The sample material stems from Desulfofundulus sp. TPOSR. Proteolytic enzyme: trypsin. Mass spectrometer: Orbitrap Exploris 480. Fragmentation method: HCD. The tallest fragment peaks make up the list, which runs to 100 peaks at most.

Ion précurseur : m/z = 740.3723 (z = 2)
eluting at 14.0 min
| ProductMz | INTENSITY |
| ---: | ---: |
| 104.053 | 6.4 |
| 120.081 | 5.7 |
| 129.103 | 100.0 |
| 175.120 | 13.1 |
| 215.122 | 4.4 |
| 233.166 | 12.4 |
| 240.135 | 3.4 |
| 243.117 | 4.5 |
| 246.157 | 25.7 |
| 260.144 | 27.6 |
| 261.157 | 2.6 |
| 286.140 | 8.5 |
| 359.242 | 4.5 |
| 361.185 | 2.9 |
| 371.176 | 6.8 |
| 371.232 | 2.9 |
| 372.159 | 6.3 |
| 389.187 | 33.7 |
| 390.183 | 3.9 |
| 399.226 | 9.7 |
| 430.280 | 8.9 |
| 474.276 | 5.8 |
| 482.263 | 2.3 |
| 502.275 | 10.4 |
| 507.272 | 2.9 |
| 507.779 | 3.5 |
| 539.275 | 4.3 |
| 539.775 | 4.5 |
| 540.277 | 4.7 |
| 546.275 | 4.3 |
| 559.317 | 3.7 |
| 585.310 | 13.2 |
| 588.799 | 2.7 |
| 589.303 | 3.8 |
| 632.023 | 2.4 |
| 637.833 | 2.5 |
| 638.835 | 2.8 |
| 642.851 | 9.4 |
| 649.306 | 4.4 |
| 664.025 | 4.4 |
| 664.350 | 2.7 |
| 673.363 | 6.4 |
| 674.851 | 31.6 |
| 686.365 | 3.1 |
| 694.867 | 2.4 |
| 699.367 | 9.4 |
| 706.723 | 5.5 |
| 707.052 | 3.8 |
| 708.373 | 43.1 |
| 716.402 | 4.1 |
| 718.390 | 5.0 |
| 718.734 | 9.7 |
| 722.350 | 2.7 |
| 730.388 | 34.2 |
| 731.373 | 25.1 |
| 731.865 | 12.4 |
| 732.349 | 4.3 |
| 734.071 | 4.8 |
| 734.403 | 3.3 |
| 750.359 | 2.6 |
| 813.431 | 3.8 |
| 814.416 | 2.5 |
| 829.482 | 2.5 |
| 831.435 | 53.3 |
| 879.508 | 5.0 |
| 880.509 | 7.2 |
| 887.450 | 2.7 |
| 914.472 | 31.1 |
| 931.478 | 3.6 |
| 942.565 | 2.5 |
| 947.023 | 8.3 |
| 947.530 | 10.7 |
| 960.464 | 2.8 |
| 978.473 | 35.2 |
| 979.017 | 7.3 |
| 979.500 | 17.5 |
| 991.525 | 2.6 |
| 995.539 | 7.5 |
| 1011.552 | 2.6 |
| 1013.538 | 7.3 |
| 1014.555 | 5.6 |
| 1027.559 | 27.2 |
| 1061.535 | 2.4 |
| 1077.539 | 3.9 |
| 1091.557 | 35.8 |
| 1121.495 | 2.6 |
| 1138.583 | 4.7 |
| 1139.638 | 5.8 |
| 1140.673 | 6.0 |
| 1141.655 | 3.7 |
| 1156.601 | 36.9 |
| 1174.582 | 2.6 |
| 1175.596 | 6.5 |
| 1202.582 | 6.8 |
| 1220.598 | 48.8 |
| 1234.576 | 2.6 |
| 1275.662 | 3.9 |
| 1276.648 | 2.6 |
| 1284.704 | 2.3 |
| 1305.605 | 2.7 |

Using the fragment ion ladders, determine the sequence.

The precursor sits at m/z 740.3723 with charge 2+, so the neutral mass is 1478.730 Da.

y series, C-terminal residue first, counted from water plus a proton (19.018):
y1 175.120: +156.102 = R
y2 246.157: +71.037 = A
y3 359.242: +113.085 = L/I
y4 430.280: +71.038 = A
y5 559.317: +129.037 = E
y6 673.363: +114.046 = N
y7 730.388: +57.025 = G
y8 831.435: +101.047 = T
y9 978.473: +147.038 = M(+15.99)
y10 1091.557: +113.084 = L/I
y11 1220.598: +129.041 = E
The whole peptide (MH+) lies 259.14 above the last y ion, matching a gap, perhaps K + M

b ladder, starting at 1.007 for a proton, read from the N-terminus:
b2 260.144: +259.137 = a gap, perhaps K + M
b3 389.187: +129.043 = E
b4 502.275: +113.088 = L/I
b5 649.306: +147.031 = M(+15.99)
b6 750.359: +101.053 = T
b? 1121.495: +371.136 = a stretch of undetermined residues
b? 1234.576: +113.081 = L/I
Beyond the last b ion, up to the whole peptide (MH+, less water): 227.15 = a gap, perhaps A + R, or K + V

These steps get as far as [259.137]ELM[Oxidation]TGNEALAR, leaving the gaps open. L is written for L/I.

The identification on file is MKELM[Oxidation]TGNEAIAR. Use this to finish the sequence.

MK weighs 259.135, for the gap of 259.137.
Total: 1478.722 Da calculated, 1478.730 Da from the precursor.

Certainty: confident
Ion assignments:
175.120	y1
246.157	y2
359.242	y3
430.280	y4
559.317	y5
673.363	y6
730.388	y7
831.435	y8
978.473	y9
1091.557	y10
546.275	y10 2+
1220.598	y11
674.851	y12 2+
260.144	b2
389.187	b3
502.275	b4
649.306	b5
750.359	b6
1121.495	b10
1234.576	b11
813.431	y8-H2O
814.416	y8-NH3
914.472	y9-CH4SO
960.464	y9-H2O
1027.559	y10-CH4SO
1156.601	y11-CH4SO
1202.582	y11-H2O
1284.704	y12-CH4SO
642.851	y12-CH4SO 2+
243.117	b2-NH3
371.176	b3-H2O
372.159	b3-NH3
585.310	b5-CH4SO
732.349	b6-H2O
474.276	a4
708.373	precursor-CH4SO 2+
731.373	precursor-H2O 2+
731.865	precursor-NH3 2+
371.232	KEL internal
104.053	Imm-M